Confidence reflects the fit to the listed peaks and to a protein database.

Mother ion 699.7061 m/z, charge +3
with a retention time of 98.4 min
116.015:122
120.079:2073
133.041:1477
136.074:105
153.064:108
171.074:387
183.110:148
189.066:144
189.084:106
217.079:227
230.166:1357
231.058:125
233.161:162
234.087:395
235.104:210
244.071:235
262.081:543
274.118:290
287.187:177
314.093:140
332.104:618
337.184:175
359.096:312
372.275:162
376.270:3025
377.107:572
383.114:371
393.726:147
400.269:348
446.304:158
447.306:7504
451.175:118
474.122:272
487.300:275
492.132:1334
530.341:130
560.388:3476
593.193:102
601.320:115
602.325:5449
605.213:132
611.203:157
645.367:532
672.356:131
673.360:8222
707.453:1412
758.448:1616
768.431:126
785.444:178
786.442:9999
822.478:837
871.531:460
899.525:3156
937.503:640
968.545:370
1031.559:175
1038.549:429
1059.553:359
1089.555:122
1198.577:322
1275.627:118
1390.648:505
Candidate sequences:
#1 [TMT6plex]-GLSDALIC[Carbamidomethyl]TDDFIAK[TMT6plex] 99%
Chemical formula: C87[13C]8H155N19[15N]2O29S
Monoisotopic mass: 2096.1229 Da
Matched intensity: 94%
Species: Mus musculus
Order taken from the database: none
Annotated peaks:
- b6, 786.442
- b5, 673.360
- y2, 447.306
- b4, 602.325
- y3, 560.388
- b7, 899.525
- y1, 376.270
- imm F, 120.079
- a6, 758.448
- imm C(cam), 133.041
- y4, 707.453
- tag ion, 230.166
- int. C[Carbamidomethyl]TDD, 492.132
- y5, 822.478
- y6, 937.503
- int. TDD, 332.104
- int. C[Carbamidomethyl]TD, 377.107
- int. C[Carbamidomethyl]T, 262.081
- a5, 645.367
- b11, 1390.648
- a7, 871.531
- y7, 1038.549
- int. C[Carbamidomethyl]T-CO, 234.087
- b8, 1059.553
- b2, 400.269
- y8, 1198.577
- int. C[Carbamidomethyl]TD-H2O, 359.096
- int. IC[Carbamidomethyl], 274.118
- b3, 487.300
- int. C[Carbamidomethyl]T-H2O, 244.071
- int. TD, 217.079
- b1, 287.187
- a8, 1031.559
- a2, 372.275
- int. TDD-H2O, 314.093
- b6-H2O, 768.431
- int. DD, 231.058
- b10, 1275.627
- int. TD-CO, 189.084

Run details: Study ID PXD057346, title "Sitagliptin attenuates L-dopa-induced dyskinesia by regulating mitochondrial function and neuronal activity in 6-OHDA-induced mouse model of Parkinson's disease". Sample origin: Mus musculus. Recorded for this sample: run type: fraction series; material: striatum; mixed conditions: vehicle + L-dopa and sitagliptin + L-dopa; fraction: fraction 01. The proteins were cleaved with trypsin. For these measurements the instrument was Orbitrap Exploris 240 and fragmentation was done by HCD.